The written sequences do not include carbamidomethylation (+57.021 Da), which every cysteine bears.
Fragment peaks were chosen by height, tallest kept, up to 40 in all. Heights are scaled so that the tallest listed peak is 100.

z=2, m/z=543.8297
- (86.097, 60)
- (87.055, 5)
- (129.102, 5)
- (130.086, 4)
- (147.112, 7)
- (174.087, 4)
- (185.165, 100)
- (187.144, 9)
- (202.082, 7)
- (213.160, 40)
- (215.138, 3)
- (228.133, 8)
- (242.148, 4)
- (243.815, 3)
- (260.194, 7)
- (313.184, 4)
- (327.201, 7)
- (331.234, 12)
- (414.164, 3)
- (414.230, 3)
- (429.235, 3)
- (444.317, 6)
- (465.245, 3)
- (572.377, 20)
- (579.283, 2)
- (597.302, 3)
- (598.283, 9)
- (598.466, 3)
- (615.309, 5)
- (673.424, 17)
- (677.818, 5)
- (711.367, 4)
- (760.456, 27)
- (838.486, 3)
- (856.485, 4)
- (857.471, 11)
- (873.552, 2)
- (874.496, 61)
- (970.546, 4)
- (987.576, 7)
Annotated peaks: immonium L/I at 86.10, immonium N at 87.06, y1-H2O at 129.10, y1-NH3 at 130.09, y1 at 147.11, internal-NS-CO at 174.09, a2 at 185.17, internal-NS at 202.08, b2 at 213.16, internal-LN at 228.13, internal-GAL at 242.15, y2 at 260.19, internal-GALA at 313.18, b3 at 327.20, y3 at 331.23, b4 at 414.23, y9-NH3(2+) at 429.24, y4 at 444.32, y6 at 572.38, y7 at 673.42, y8 at 760.46, y9-H2O at 856.49, y9-NH3 at 857.47, y9 at 874.50, y10-NH3 at 970.55, y10 at 987.58
Match: VLNSTGALALK, probability 99%
PTMs: none
Molecular formula: C48H87N13O15
Calculated mass: 1085.6445 Da
Explained intensity: 89%
Source protein: Dihydrolipoyl dehydrogenase (BATR1942_05075, A0ABM5LVS4)
Measured neutral mass: 1085.645 Da
Order not shown by the fragments: G6-A7

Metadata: Derived from Bacillus atrophaeus ATCC 9372. Experimental condition: strain: ATCC 9372; material: spores; extract: SDS-PAGE single band, trypsin digest. For digestion, trypsin was used. The spectra were recorded on Q Exactive HF.